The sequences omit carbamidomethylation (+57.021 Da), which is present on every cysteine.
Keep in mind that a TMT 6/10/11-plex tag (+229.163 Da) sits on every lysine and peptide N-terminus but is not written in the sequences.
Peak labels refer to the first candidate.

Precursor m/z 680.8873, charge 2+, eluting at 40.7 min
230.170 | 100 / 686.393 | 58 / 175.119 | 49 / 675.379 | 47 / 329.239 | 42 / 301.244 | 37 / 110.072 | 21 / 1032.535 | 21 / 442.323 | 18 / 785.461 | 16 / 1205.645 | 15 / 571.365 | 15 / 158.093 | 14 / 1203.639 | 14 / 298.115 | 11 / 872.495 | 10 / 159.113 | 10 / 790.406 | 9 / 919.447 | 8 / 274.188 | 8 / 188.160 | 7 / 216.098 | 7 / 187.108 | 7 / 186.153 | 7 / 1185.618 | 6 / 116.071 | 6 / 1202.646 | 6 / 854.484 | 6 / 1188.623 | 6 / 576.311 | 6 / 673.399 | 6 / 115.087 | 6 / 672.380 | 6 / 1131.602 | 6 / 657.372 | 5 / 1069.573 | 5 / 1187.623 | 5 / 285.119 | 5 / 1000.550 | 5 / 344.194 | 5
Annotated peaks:
whole tag	230.170
b_4	686.393
y_1	175.119
y_6	675.379
b_1	329.239
a_1	301.244
y_9	1032.535
b_2	442.323
b_5	785.461
b_3	571.365
y_1-NH3	158.093
b_6	872.495
int VS-CO	159.113
y_7	790.406
y_8	919.447
y_2	274.188
int SQ	216.098
int VS	187.108
b_6-H2O	854.484
y_5	576.311
y_6-H2O	657.372
b_8-H2O	1069.573
b_7	1000.550
y_3-NH3	344.194
Plausible peptides:
  VLEDVSQSVR (99%)
Modifications: only the fixed ones | Elemental formula: C55[13C]4H102N15[15N]O20 | Theoretical neutral mass: 1359.7561 Da | Precursor mass error: +2.9 ppm | Matched intensity: 79% | Bonds covered: 9 of 9 | From protein: Synemin (Synm, Q70IV5) | Location: 1116-1125 | Taxon: Mus musculus | Neutral mass: 1359.760 Da | Cleavage: one end was not made by the enzyme | Stretches of unproven order: none

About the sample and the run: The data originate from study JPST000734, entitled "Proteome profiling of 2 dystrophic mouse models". Sample species: Mus musculus. The sample: strain: C57BL/6 background; material: tibialis anterior muscle; health: mixed: healthy and Duchenne muscular dystrophy models; time: 80 weeks of age; multiplexed genotypes: wild type, mdx, mdx52 (3 mice each); fraction: IEF fraction 34. Enzyme used for proteolysis: trypsin. Note that the data were acquired on Q Exactive with HCD fragmentation.